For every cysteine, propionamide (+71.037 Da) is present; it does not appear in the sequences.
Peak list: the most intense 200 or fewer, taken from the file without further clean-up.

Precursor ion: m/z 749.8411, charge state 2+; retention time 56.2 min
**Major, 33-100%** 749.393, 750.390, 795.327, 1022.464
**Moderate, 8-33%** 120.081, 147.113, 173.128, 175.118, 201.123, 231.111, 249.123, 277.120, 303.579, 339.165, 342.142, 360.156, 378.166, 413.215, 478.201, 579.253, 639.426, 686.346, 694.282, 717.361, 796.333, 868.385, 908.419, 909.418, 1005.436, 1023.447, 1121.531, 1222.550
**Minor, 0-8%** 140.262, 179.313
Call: EFTVNITDTCER 90%
Mods: only the fixed ones | Molecular formula: C62H99N17O24S | Theoretical neutral mass: 1497.6770 Da | Mass error: -6.2 ppm | Source protein: DnaJ homolog subfamily A member 3, mitochondrial (DNAJA3, A0AAA9U0R9) | Location: 227-238 | Species: Bos taurus | Measured neutral mass: 1497.668 Da
Peak labels: [(795.33, "y6"), (1022.46, "y8"), (249.12, "a2"), (360.16, "b3-H2O"), (908.42, "y7"), (120.08, "F immonium"), (579.25, "y4"), (173.13, "int TV-CO"), (694.28, "y5"), (175.12, "y1"), (378.17, "b3"), (796.33, "y6 iso1"), (909.42, "y7 iso1"), (686.35, "b6-H2O"), (478.20, "y3"), (1121.53, "y9"), (201.12, "int TV"), (277.12, "b2"), (1222.55, "y10"), (1005.44, "y8-NH3")]

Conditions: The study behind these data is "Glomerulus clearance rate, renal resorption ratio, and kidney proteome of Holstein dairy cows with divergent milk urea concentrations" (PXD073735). Sample origin: Bos taurus. Experimental condition: strain: German Holstein; material: kidney cortex and medulla; medium: total mixed ration, 15% crude protein. Enzyme: trypsin. Note that the instrument was Q Exactive HF.